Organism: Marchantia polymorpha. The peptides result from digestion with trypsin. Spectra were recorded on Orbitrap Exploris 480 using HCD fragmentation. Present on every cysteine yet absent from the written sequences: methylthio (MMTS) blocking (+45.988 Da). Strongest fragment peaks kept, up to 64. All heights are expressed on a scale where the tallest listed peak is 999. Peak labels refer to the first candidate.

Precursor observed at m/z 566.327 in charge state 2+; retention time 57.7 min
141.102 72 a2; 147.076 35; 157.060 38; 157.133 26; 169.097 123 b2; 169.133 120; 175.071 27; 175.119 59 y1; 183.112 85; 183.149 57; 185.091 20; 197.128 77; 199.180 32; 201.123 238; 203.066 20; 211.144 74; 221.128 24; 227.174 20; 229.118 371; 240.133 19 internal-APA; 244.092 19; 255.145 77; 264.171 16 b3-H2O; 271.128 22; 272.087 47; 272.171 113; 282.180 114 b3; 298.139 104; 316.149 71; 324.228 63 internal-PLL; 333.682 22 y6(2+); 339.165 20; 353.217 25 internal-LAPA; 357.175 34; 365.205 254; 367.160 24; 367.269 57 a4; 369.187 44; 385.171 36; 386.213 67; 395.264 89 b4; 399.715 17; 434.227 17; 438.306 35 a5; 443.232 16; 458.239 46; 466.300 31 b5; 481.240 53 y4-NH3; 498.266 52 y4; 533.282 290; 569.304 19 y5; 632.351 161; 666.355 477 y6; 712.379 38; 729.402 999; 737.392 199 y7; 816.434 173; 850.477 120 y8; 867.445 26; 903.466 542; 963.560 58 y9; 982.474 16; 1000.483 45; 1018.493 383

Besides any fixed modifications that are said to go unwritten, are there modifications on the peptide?
No reportable modification.

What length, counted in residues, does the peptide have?
The peptide is 11 residues long.

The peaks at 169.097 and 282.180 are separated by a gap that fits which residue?
That is a gap of 113.083, so it matches leucine or isoleucine (L/I) (residue mass 113.084).

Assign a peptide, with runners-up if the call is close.
- APLLAPAPPER: 95%
- APLLAPAPEPR: 5%
These differ by one swap of neighbours.
Probably mixed in: IDSSPVFNPR [z=2] - b2 229.118, y2 272.171, b3 316.149, y3 386.213, y4 533.282, y5 632.351, y6 729.402, y7 816.434, y8 903.466, y9 1018.493